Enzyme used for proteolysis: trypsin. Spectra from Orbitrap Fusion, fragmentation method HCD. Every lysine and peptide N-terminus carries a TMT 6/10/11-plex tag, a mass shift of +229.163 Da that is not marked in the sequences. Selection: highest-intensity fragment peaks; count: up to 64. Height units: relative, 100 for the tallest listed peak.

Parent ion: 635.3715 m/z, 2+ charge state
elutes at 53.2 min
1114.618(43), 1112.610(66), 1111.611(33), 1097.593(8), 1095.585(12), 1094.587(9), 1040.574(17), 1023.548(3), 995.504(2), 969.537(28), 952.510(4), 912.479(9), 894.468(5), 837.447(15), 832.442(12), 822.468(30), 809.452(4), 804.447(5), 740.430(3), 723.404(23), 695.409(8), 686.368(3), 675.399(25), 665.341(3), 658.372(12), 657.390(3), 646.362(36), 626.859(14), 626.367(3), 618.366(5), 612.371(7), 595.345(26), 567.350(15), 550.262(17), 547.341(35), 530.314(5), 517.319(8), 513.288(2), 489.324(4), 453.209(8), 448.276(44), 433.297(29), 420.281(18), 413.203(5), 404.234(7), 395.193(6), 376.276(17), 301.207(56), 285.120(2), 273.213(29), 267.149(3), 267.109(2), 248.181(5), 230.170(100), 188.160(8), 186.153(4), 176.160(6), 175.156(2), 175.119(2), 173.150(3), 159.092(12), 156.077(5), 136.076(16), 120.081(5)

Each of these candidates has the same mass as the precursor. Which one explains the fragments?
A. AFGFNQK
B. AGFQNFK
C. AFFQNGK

AFFQNGK, option C.

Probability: 0.99
Peak identities: 120.081 is imm F, 230.170 is tag ion, 273.213 is a1+, 301.207 is b1+, 376.276 is y1+, 420.281 is a2+, 433.297 is y2+, 448.276 is b2+, 530.314 is y3-NH3+, 547.341 is y3+, 567.350 is a3+, 595.345 is b3+, 626.367 is precursor-H2O++, 626.859 is precursor-NH3++, 657.390 is y4-H2O+, 658.372 is y4-NH3+, 675.399 is y4+, 695.409 is a4+, 723.404 is b4+, 809.452 is a5+, 822.468 is y5+, 837.447 is b5+, 894.468 is b6+, 952.510 is y6-NH3+, 969.537 is y6+